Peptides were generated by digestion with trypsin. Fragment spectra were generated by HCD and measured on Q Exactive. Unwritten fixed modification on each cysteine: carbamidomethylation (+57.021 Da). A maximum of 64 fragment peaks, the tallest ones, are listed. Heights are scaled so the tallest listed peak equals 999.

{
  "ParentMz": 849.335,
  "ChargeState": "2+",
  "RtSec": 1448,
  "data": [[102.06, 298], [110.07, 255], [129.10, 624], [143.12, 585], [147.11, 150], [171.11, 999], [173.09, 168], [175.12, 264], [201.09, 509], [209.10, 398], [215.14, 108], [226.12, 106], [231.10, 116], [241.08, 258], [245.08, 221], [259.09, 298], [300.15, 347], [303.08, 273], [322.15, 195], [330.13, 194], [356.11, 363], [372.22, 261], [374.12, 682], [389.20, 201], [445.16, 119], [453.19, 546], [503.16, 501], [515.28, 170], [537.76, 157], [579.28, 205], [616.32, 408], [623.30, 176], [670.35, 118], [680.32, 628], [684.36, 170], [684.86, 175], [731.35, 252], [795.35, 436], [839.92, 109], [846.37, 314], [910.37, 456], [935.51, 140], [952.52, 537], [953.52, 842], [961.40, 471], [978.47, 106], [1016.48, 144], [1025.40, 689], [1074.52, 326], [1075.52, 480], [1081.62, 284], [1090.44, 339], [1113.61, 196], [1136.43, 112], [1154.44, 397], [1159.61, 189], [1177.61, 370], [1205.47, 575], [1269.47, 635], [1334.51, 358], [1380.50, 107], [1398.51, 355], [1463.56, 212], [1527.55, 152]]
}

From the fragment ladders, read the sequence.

The neutral mass of the precursor (m/z 849.335, 2+) is 1696.655 Da.

Beginning at water plus a proton (19.018), read the y ions from the C-terminus:
y1 175.12: +156.10 = R
y2 322.15: +147.03 = M(+15.99)
y3 453.19: +131.04 = M
y5 623.30: +170.11 = tentatively A + V, or G + L/I, order unknown
y6 680.32: +57.02 = G
y7 795.35: +115.03 = D
y8 910.37: +115.02 = D
y9 1025.40: +115.03 = D
y10 1154.44: +129.04 = E
y11 1269.47: +115.03 = D
y12 1398.51: +129.04 = E
y13 1527.55: +129.04 = E
From: last y ion; to: whole peptide (MH+); difference: 170.11 = tentatively A + V, or G + L/I, order unknown

From the N-terminus, the b series, with one proton (1.007) as its origin:
b2 171.11: +170.10 = tentatively A + V, or G + L/I, order unknown
b3 300.15: +129.04 = E

Putting the steps together: [gap 170.10]EEDEDDDG[gap 170.11]MM[Oxidation]R. This is not a full sequence.

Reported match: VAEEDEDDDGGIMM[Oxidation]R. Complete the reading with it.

VA weighs 170.106, for the gap of 170.10.
GI weighs 170.106, for the gap of 170.11.
Whole peptide: calculated 1696.656 Da, measured 1696.655.

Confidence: high, 90%
Lower-ranked matches: VAEEDEDDDGGIM[Oxidation]MR, very low, 5%
Annotated peaks, taking the likeliest candidate: 175.12 [y1], 322.15 [y2], 453.19 [y3], 623.30 [y5], 680.32 [y6], 795.35 [y7], 910.37 [y8], 1025.40 [y9], 1154.44 [y10], 1269.47 [y11], 1398.51 [y12], 1527.55 [y13], 171.11 [b2], 300.15 [b3], 389.20 [y3-CH4SO], 616.32 [y6-CH4SO], 731.35 [y7-CH4SO], 846.37 [y8-CH4SO], 961.40 [y9-CH4SO], 1090.44 [y10-CH4SO], 1136.43 [y10-H2O], 1205.47 [y11-CH4SO], 1334.51 [y12-CH4SO], 1380.50 [y12-H2O], 1463.56 [y13-CH4SO], 143.12 [a2], 330.13 [AEE internal], 356.11 [EED-H2O internal], 374.12 [EED internal], 445.16 [AEED internal], 503.16 [EEDE internal], 102.06 [imm(E)]